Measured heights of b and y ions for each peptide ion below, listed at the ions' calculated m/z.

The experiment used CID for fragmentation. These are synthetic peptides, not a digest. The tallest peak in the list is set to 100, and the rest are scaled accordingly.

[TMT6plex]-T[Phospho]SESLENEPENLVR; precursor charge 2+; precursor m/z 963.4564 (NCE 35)
274.187	2 = y2
387.271	4 = y3
411.184	13 = b1
428.730	4 = y7(2+)
498.216	2 = b2
501.314	23 = y4
550.273	1 = y9(2+)
627.259	17 = b3
630.357	3 = y5
650.331	2 = y11(2+)
714.291	4 = b4
714.852	3 = y12(2+)
727.410	100 = y6
758.368	3 = y13(2+)
827.375	14 = b5
856.452	18 = y7
970.495	21 = y8
1070.460	9 = b7
1099.538	22 = y9
1199.503	44 = b8
1212.622	16 = y10
1299.654	29 = y11
1425.598	8 = b10
1428.697	8 = y12
1515.729	41 = y13
1539.641	2 = b11
1652.725	13 = b12
1751.794	11 = b13

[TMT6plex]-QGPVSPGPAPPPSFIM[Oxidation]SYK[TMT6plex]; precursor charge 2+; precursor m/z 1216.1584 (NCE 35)
358.229	4 = b1
376.276	5 = y1
415.250	6 = b2
512.303	2 = b3
539.339	5 = y2
611.371	24 = b4
626.371	8 = y3
657.852	1 = y9(2+)
698.403	57 = b5
706.378	5 = y10(2+)
773.406	4 = y4
795.456	1 = b6
852.478	12 = b7
867.460	12 = y14(2+)
886.491	3 = y5
910.976	4 = y15(2+)
949.530	2 = b8
1009.037	2 = y17(2+)
1020.568	100 = b9
1033.559	2 = y6
1037.548	18 = y18(2+)
1117.620	5 = b10
1120.591	2 = y7
1314.697	8 = y9
1398.758	1 = b13
1411.749	95 = y10
1482.786	3 = y11
1545.826	4 = b14
1579.839	9 = y12
1636.861	7 = y13
1658.910	7 = b15
1733.913	48 = y14
1805.946	3 = b16
1820.945	11 = y15

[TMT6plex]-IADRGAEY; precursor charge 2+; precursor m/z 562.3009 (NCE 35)
182.081	5 = y1
311.124	1 = y2
343.213	2 = b4(2+)
343.254	67 = b1
371.724	5 = b5(2+)
407.243	17 = b6(2+)
414.291	5 = b2
471.764	100 = b7(2+)
529.318	42 = b3
595.283	31 = y5
685.419	5 = b4
710.310	2 = y6
742.441	1 = b5
781.348	15 = y7
813.478	5 = b6
942.521	5 = b7

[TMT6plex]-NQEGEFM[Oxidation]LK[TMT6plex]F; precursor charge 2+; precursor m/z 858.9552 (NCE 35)
344.213	9 = b1
472.272	12 = b2
523.344	19 = y2
530.291	2 = y6(2+)
601.314	36 = b3
636.428	12 = y3
658.336	5 = b4
687.352	1 = y9(2+)
776.416	100 = b9(2+)
783.464	14 = y4
787.378	27 = b5
930.532	14 = y5
934.447	13 = b6
1059.575	3 = y6
1081.482	9 = b7
1116.596	24 = y7
1194.566	10 = b8
1245.639	8 = y8
1373.697	6 = y9

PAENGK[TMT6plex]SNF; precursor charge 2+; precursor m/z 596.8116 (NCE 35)
169.097	3 = b2
280.129	9 = y2
298.140	43 = b3
367.161	12 = y3
391.224	6 = y5(2+)
412.183	29 = b4
413.735	54 = b6(2+)
448.245	37 = y6(2+)
457.251	22 = b7(2+)
469.204	5 = b5
512.767	41 = y7(2+)
514.272	100 = b8(2+)
548.285	31 = y8(2+)
724.419	23 = y4
781.441	78 = y5
826.462	22 = b6
895.484	100 = y6
913.494	9 = b7
1024.526	46 = y7
1027.537	2 = b8
1095.563	12 = y8

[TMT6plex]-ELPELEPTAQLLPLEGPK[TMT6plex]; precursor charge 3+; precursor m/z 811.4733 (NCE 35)
376.276	6 = y1
435.268	21 = y6(2+)
472.297	10 = b2
473.328	21 = y2
491.810	5 = y7(2+)
530.350	37 = y3
659.393	8 = y4
698.392	21 = b4
746.950	10 = y12(2+)
772.477	3 = y5
868.014	8 = y14(2+)
869.529	100 = y6
940.519	29 = b6
982.613	16 = y7
1095.698	3 = y8
1138.619	16 = b8
1209.656	3 = b9
1450.799	3 = b11
1563.883	21 = b12

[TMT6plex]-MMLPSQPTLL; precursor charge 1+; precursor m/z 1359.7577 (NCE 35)
443.286	3 = y4
492.251	27 = b2
605.335	63 = b3
702.388	3 = b4
755.430	19 = y7
789.420	12 = b5
868.514	8 = y8
917.479	100 = b6
999.554	2 = y9
1014.531	1 = b7
1115.579	19 = b8
1228.663	59 = b9

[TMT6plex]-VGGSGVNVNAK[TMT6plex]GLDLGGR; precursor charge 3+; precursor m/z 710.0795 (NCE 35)
329.239	3 = b1
386.260	2 = b2
402.246	34 = y4
517.273	2 = y5
522.822	1 = y8(2+)
530.314	1 = b4
558.340	2 = y9(2+)
587.335	3 = b5
615.362	3 = y10(2+)
664.896	2 = y11(2+)
686.403	4 = b6
687.378	6 = y7
721.917	7 = y12(2+)
749.941	4 = b12(2+)
800.446	7 = b7
806.483	6 = b13(2+)
843.478	1 = y15(2+)
863.996	100 = b14(2+)
871.989	2 = y16(2+)
899.515	3 = b8
900.500	21 = y17(2+)
920.538	3 = b15(2+)
949.049	2 = b16(2+)
977.560	7 = b17(2+)
1013.558	2 = b9
1044.636	2 = y8
1229.716	1 = y10

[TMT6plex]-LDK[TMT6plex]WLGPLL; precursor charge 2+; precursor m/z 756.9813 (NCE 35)
342.239	3 = y3
343.254	22 = b1
399.260	2 = y4
458.281	44 = b2
501.313	4 = b4(2+)
512.344	4 = y5
528.344	4 = y7(2+)
557.855	16 = b5(2+)
585.858	3 = y8(2+)
586.366	10 = b6(2+)
634.892	100 = b7(2+)
691.434	97 = b8(2+)
698.424	3 = y6
815.539	2 = b3
1001.618	2 = b4
1055.682	42 = y7
1114.703	3 = b5
1170.708	6 = y8
1171.724	5 = b6
1268.777	1 = b7

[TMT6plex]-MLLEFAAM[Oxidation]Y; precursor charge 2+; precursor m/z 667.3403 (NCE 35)
329.117	44 = y2
400.154	25 = y3
471.191	14 = y4
474.295	3 = b2
587.379	14 = b3
618.259	19 = y5
716.421	36 = b4
747.302	8 = y6
860.386	3 = y7
863.490	44 = b5
934.527	69 = b6
1005.564	100 = b7
1152.599	8 = b8

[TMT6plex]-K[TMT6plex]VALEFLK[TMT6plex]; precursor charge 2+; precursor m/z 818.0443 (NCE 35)
376.276	75 = y1
435.812	2 = b4(2+)
489.360	38 = y2
500.334	20 = b5(2+)
573.868	30 = b6(2+)
587.428	100 = b1
630.410	19 = b7(2+)
636.428	94 = y3
686.497	52 = b2
757.534	45 = b3
765.471	34 = y4
870.618	30 = b4
878.555	37 = y5
949.592	63 = y6
999.660	87 = b5
1048.660	84 = y7
1146.729	48 = b6
1259.813	62 = b7

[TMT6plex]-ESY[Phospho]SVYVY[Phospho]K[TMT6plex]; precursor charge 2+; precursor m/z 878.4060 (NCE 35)
359.213	38 = b1
376.276	52 = y1
446.245	13 = b2
619.305	100 = y2
655.787	2 = y7(2+)
689.274	17 = b3
699.303	3 = y8(2+)
718.374	69 = y3
776.307	39 = b4
881.437	20 = y4
980.506	25 = y5
1038.438	62 = b6
1067.538	42 = y6
1137.507	70 = b7
1310.567	9 = y7
1380.536	27 = b8
1397.599	38 = y8

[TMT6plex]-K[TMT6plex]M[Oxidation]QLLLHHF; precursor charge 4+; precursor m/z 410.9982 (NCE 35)
166.086	5 = y1
220.606	1 = y3(2+)
277.148	6 = y4(2+)
294.218	2 = b1(2+)
303.145	12 = y2
333.690	6 = y5(2+)
367.735	17 = b2(2+)
390.232	3 = y6(2+)
431.765	100 = b3(2+)
440.204	15 = y3
446.949	3 = b7(3+)
488.307	100 = b4(2+)
492.636	17 = b8(3+)
544.849	36 = b5(2+)
553.288	48 = y4
601.391	3 = b6(2+)
666.372	28 = y5
669.920	13 = b7(2+)

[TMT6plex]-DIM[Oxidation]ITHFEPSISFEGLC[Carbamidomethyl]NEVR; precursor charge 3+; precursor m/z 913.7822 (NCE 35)
274.187	1 = y2
345.197	7 = b1
403.230	2 = y3
424.208	2 = y7(2+)
458.281	5 = b2
478.757	15 = b6(2+)
517.273	2 = y4
552.292	12 = b7(2+)
605.317	7 = b3
605.780	2 = y10(2+)
616.813	63 = b8(2+)
665.339	3 = b9(2+)
677.304	11 = y5
708.855	3 = b10(2+)
718.401	9 = b4
754.364	18 = y13(2+)
765.397	7 = b11(2+)
790.388	4 = y6
808.913	3 = b12(2+)
819.448	11 = b5
847.409	26 = y7
882.447	17 = b13(2+)
892.420	100 = y15(2+)
946.969	14 = b14(2+)
956.507	6 = b6
960.949	8 = y16(2+)
975.479	6 = b15(2+)
976.452	15 = y8
1032.021	4 = b16(2+)
1103.576	8 = b7
1112.037	6 = b17(2+)
1123.520	17 = y9
1141.533	7 = y19(2+)
1169.058	6 = b18(2+)
1198.075	1 = y20(2+)
1210.552	27 = y10
1232.618	18 = b8
1233.580	14 = b19(2+)
1283.114	8 = b20(2+)
1323.636	4 = y11
1410.668	5 = y12
1507.721	48 = y13
1636.764	8 = y14
1783.832	5 = y15